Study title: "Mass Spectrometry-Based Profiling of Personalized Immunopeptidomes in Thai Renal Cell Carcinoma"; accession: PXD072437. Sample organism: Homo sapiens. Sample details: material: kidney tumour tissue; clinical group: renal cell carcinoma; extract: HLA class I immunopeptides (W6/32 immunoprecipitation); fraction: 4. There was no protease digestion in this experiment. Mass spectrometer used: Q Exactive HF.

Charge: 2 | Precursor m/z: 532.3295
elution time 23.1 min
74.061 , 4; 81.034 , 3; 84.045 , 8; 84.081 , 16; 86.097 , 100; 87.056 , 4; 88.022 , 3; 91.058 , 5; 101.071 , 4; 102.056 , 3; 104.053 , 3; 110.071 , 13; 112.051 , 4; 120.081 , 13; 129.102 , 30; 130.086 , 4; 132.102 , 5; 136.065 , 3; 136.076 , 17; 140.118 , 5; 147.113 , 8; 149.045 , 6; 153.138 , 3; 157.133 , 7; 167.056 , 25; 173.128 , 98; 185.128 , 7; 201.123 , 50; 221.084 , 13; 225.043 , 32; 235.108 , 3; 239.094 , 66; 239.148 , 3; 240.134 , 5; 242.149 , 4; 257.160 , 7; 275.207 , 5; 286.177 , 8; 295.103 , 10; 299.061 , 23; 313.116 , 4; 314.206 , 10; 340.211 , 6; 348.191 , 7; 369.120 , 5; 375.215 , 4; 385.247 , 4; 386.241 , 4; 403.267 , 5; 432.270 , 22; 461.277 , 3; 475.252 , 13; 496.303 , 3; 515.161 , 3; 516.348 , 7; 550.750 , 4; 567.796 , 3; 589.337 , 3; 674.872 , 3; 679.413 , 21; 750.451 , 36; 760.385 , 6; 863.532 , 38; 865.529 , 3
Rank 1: SIIAYLQKK
Assignment confidence: 99%
Elemental formula: C50H86N12O13
Precursor mass error: +0.7 ppm
Matched intensity: 63%
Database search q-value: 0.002
Protein's organism: Homo sapiens
Residues whose order the peaks leave open: S1-I2
Fragment assignments:
| m/z | ion |
|---|---|
| 84.045 | Imm-Q-NH3 |
| 84.081 | Imm-K-NH3 |
| 86.097 | Imm-L/I |
| 101.071 | Imm-Q |
| 129.102 | y1-H2O |
| 130.086 | y1-NH3 |
| 136.076 | Imm-Y |
| 147.113 | y1 |
| 157.133 | IA-CO internal |
| 173.128 | a2 |
| 185.128 | IA internal |
| 201.123 | b2 |
| 235.108 | AY internal |
| 242.149 | LQ internal |
| 257.160 | QK internal |
| 275.207 | y2 |
| 314.206 | b3 |
| 340.211 | y5(2+) |
| 348.191 | IAY internal |
| 385.247 | b4 |
| 386.241 | y3-NH3 |
| 403.267 | y3 |
| 432.270 | y7(2+) |
| 461.277 | IIAY internal |
| 516.348 | y4 |
| 679.413 | y5 |
| 750.451 | y6 |
| 863.532 | y7 |